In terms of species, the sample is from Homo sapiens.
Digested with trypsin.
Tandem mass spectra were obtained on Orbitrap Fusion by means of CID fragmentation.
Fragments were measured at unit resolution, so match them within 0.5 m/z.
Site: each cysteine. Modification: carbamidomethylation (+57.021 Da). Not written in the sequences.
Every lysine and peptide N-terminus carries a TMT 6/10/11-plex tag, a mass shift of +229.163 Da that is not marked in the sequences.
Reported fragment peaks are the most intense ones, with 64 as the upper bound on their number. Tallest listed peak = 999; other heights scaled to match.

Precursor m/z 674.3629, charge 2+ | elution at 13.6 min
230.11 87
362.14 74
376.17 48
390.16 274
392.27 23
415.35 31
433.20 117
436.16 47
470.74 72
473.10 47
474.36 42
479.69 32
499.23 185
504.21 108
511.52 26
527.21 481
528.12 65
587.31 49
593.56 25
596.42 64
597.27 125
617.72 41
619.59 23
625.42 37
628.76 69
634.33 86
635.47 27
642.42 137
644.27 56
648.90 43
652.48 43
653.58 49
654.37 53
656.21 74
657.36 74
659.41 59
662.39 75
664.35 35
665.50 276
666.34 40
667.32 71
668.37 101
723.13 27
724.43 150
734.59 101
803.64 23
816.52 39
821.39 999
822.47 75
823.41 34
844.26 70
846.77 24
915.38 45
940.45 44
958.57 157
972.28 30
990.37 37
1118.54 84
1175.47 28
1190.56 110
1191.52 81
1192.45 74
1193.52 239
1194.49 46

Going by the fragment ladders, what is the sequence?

At charge 2+, a precursor m/z of 674.3629 gives a neutral mass of 1346.711 Da.

y series, C-terminal end first, starting from the mass of water plus a proton (19.018):
y1 376.17: +357.15 = K(+229.16)
y2 433.20: +57.03 = G
y3 504.21: +71.01 = A
y4 667.32: +163.11 = Y
y5 724.43: +57.11 = G
y6 821.39: +96.96 = P
y7 958.57: +137.18 = H
From the last y ion to the intact peptide (MH+): 389.15 = C(+57.02) with the terminal +229.16

b ladder (N-terminus first), start = proton (1.007):
b1 390.16: +389.15 = C(+57.02) with the terminal +229.16
b2 527.21: +137.05 = H
b? 844.26: +317.05 = a mass that would fit M + W
b? 915.38: +71.12 = A
b? 972.28: +56.90 = G
Delta mass, final b ion to full peptide (MH+ minus water): 357.43 = K(+229.16)

The match is CHPGYAGK (calculated mass 1346.717 Da).

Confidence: 99%
Fragment matches: 376.17 (y1) | 433.20 (y2) | 504.21 (y3) | 667.32 (y4) | 724.43 (y5) | 821.39 (y6) | 958.57 (y7) | 390.16 (b1) | 527.21 (b2) | 844.26 (b5) | 915.38 (b6) | 972.28 (b7) | 362.14 (a1) | 499.23 (a2) | 665.50 (p-H2O(2+)) | 528.12 (b2 M+1) | 822.47 (y6 M+1)